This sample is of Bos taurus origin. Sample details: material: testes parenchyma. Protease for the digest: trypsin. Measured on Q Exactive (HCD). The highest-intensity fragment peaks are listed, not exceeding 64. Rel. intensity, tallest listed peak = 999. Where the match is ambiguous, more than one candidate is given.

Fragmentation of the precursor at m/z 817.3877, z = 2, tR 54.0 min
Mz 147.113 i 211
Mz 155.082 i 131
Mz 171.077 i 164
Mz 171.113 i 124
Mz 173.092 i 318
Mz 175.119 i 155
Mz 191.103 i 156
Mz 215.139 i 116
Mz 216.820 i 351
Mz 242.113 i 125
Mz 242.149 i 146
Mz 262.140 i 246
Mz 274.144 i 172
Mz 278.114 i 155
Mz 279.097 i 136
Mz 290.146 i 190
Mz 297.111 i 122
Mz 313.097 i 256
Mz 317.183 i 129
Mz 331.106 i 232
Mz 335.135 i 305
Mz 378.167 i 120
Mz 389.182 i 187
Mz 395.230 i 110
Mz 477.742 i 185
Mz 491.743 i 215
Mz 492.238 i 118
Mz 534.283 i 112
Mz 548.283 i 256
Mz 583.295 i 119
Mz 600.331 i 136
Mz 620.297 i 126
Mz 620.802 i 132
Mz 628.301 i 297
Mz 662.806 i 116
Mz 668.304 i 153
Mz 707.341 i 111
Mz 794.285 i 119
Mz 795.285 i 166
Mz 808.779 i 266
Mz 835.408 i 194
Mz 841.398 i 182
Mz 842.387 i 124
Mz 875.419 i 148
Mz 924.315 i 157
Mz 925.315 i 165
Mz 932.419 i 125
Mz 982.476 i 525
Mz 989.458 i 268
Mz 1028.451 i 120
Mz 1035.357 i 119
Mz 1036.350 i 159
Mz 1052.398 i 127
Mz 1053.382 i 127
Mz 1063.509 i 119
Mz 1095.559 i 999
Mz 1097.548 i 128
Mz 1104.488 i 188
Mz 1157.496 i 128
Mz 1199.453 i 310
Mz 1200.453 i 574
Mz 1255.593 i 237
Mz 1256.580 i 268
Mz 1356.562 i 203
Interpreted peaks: 191.103 (y2+ +AT) | 707.341 (b7+) | 835.408 (b8+ +Q) | 982.476 (b9+ +F) | 491.743 (b9++) | 1095.559 (b10+ +L) | 548.283 (b10++) | 1255.593 (b11+ +C[Carbamidomethyl]) | 628.301 (b11++) | 173.092 (y2-H2O+) | 1104.488 (y10-NH3+) | 662.806 (b12-H2O++)
Possible peptides:
1) AALQEGHQFLC[Carbamidomethyl]STAT (90%)
Modified residues: carbamidomethylation on C11
Calculated mass: 1632.7566 Da
Explained intensity: 28%
Cleavages seen: 6 of 14
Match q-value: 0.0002
Protein: Bis(5'-nucleosyl)-tetraphosphatase [asymmetrical] (NUDT2, Q29RJ1)
Protein positions: 133-147
Taxon: Bos taurus
Stretches of unproven order: A1-H7, S12-T13, A14-T15